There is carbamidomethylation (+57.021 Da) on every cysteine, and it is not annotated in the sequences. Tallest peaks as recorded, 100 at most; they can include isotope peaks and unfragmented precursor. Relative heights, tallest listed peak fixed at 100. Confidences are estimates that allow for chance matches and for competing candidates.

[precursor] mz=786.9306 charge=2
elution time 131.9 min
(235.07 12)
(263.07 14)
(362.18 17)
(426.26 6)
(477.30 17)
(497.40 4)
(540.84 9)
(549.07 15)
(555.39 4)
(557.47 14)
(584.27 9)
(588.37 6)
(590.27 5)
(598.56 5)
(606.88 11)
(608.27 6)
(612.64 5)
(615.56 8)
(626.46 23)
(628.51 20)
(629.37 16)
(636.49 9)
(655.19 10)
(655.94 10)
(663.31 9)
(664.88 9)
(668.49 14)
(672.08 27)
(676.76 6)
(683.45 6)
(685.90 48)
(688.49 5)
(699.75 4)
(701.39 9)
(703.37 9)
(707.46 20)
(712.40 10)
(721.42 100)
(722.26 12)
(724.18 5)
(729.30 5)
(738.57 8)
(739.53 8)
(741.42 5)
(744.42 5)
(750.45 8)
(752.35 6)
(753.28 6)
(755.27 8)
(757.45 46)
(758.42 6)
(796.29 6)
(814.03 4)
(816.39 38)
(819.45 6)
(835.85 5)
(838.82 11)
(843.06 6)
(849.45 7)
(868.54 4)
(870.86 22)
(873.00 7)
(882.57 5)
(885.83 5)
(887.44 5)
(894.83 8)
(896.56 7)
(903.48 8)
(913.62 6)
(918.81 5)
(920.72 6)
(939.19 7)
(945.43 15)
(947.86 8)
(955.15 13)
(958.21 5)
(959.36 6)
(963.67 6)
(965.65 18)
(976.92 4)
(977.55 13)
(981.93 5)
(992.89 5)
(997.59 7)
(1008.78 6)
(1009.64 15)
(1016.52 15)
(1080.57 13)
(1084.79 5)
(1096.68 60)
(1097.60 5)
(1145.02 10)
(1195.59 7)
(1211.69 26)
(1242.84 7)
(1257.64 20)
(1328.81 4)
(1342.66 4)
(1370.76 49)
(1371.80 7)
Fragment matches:
721.42	b13++
1096.68	y10
1370.76	b12
685.90	b12++
757.45	y7
816.39	b7
1211.69	y11
1257.64	b11
628.51	y6
362.18	b3
477.30	b4
1016.52	b9
945.43	b8
549.07	y10++
263.07	b2
557.47	y5
235.07	a2
655.94	y12++
703.37	b6
739.53	y7-H2O
1371.80	b12 isotope
758.42	y7 isotope
1097.60	y10 isotope
Match: DFVDPEIEAKLLAL
Confidence in the match: high, 99%
Chemical formula: C73H117N15O23 | Calculated mass: 1571.8447 Da | Backbone bonds with an ion: 10 of 13 | Protein: Probable nucleolar GTP-binding protein 1 (nog1, O94659) | Protein positions: 443-456 | Species: Schizosaccharomyces pombe | Order not shown by the fragments: D1-F2, P5-E6, K10-L11

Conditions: The sample comes from Schizosaccharomyces pombe OY26. The sample: strain: oy26; material: whole cell lysate; extract: in-gel digest with AspN. Peptides were produced with Asp-N as the protease. Which instrument and fragmentation? LTQ Orbitrap Elite and CID. Fragments were measured at unit resolution, so match them within 0.5 m/z.